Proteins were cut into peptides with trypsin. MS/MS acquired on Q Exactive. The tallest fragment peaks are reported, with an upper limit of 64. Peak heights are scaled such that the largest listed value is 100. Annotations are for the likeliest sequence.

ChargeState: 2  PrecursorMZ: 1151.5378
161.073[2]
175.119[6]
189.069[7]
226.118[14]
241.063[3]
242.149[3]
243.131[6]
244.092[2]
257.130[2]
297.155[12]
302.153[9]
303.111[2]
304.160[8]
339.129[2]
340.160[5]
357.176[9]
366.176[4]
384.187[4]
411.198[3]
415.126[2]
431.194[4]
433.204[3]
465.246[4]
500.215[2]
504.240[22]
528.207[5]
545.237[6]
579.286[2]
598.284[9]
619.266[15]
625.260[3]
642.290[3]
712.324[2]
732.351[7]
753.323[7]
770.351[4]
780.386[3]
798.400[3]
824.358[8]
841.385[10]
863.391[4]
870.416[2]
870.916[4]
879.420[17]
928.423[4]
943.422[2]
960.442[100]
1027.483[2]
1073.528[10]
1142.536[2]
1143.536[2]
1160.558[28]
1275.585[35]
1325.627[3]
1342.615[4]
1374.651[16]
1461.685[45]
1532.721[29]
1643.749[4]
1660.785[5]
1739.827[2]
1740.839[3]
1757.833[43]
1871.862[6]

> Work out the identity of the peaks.
175.12 (y1); 304.16 (y2); 433.20 (y3); 504.24 (y4); 619.27 (y5); 732.35 (y6); 863.39 (y7); 960.44 (y8); 1073.53 (y9); 1160.56 (y10); 1275.59 (y11); 1374.65 (y12); 1461.69 (y13); 1532.72 (y14); 1660.79 (y15); 1757.83 (y16); 879.42 (y16++); 1871.86 (y17); 189.07 (b2); 302.15 (b3); 431.19 (b4); 545.24 (b5); 642.29 (b6); 770.35 (b7); 841.39 (b8); 928.42 (b9); 1027.48 (b10); 943.42 (y8-NH3); 1143.54 (y10-NH3); 1643.75 (y15-NH3); 1739.83 (y16-H2O); 870.42 (y16-H2O++); 528.21 (b5-NH3); 625.26 (b6-NH3); 753.32 (b7-NH3); 824.36 (b8-NH3); 161.07 (a2); 226.12 (internal-PQ); 243.13 (internal-LE); 244.09 (internal-EN); 297.16 (internal-PQA); 340.16 (internal-NPQ); 357.18 (internal-LEN); 384.19 (internal-PQAS); 411.20 (internal-NPQA); 598.28 (internal-PQASVD); 870.92 (y16-H2O++ isotope); 1740.84 (y16-H2O isotope)

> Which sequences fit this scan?
GMLENPQASVDSLPMLDAEER
Confidence: 0.99
Not ruled out: none in contention

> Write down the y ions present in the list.
y1, y2, y3, y4, y5, y6, y7, y8, y9, y10, y11, y12, y13, y14, y15, y16 and y17.

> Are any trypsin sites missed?
Missed sites: 0.